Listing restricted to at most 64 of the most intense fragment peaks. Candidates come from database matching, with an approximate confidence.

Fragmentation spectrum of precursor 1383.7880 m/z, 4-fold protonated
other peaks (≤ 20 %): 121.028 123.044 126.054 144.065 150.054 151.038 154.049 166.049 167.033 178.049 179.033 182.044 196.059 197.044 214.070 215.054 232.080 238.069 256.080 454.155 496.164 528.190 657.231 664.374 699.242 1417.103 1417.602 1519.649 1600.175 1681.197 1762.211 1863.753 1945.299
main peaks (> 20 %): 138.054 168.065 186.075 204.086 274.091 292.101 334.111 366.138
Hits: no confident match
Observed mass: 5531.123 Da

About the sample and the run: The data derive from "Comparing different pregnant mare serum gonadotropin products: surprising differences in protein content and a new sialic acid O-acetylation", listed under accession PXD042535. Derived from Equus caballus. Conditions of this sample: material: pregnant mare serum gonadotropin product; product: company B. Digestion of the proteins employed trypsin. Analysis was carried out on Q Exactive.